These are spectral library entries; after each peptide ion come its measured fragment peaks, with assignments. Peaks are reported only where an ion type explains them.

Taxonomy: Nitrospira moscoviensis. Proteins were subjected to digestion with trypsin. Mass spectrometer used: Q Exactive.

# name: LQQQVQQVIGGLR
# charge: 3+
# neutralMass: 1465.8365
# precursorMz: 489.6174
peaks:
515.326,100 <y5>; 402.245,77 <y4>; 242.150,36 <b2>;
175.119,35 <y1>; 228.133,23 <IGG internal>; 356.192,21 <QQV internal>;
614.396,19 <y6>; 476.778,16 <y9-17^2+>; 498.264,16 <b4>;
597.332,15 <b5>
Confidence: 0.99

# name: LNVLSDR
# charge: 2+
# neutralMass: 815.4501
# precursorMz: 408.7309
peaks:
86.097,100 <imm. L/I>; 175.118,34 <y1>; 72.081,23 <imm. V>;
228.133,12 <b2>; 490.259,11 <y4>; 377.177,10 <y3>;
589.326,8 <y5>; 158.092,6 <y1-17>; 88.039,4 <imm. D>
Confidence: 0.95